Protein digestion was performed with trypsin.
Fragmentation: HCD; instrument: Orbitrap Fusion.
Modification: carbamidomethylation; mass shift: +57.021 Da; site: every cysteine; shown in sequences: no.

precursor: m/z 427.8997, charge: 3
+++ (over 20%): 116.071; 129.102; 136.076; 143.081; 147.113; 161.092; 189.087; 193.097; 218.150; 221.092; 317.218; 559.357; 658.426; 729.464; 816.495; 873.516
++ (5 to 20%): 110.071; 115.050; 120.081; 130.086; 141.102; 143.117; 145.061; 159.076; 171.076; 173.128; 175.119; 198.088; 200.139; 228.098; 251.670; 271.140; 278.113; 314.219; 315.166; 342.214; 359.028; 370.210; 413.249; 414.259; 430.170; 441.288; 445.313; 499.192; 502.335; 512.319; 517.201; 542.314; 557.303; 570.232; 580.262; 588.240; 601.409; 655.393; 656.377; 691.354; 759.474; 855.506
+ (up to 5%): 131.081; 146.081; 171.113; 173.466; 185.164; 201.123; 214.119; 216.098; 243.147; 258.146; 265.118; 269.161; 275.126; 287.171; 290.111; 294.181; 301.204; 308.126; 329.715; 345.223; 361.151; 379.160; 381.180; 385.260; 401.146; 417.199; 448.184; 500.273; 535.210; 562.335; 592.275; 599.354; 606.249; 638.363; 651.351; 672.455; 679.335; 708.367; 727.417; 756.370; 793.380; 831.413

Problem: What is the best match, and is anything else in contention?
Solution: STGYGSAVK(+114.04)VAK, probability 0.99

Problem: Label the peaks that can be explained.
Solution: 129.102 y1-H2O, 130.086 y1-NH3, 131.081 internal TG-CO, 136.076 Y immonium, 143.117 internal AV-CO, 145.061 internal GS, 147.113 y1, 159.076 internal TG, 161.092 a2, 171.076 b2-H2O, 171.113 internal AV, 189.087 b2, 193.097 internal GY-CO, 198.088 internal GSA-H2O, 200.139 y2-H2O, 201.123 y2-NH3, 216.098 internal GSA, 218.150 y2, 221.092 internal GY, 228.098 b3-H2O, 258.146 internal SAV, 278.113 internal GYG, 290.111 internal YGS-H2O, 308.126 internal YGS, 314.219 internal VK(+114.04)-CO, 315.166 internal GSAV, 317.218 y3, 329.715 y5 2+, 342.214 internal VK(+114.04), 379.160 internal TGYG, 413.249 internal AVK(+114.04), 448.184 b5-H2O, 512.319 internal AVK(+114.04)V, 535.210 b6-H2O, 559.357 y4, 606.249 b7-H2O, 658.426 y5, 729.464 y6, 816.495 y7, 855.506 y8-H2O, 873.516 y8

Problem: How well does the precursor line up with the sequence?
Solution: The expected m/z is 427.8981, making the error +3.7 ppm.

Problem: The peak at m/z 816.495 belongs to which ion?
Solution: What appears at m/z 816.495 is y7, namely the last 7 residues (SAVKVAK), charge 1+.

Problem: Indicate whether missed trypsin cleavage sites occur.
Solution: No missed sites.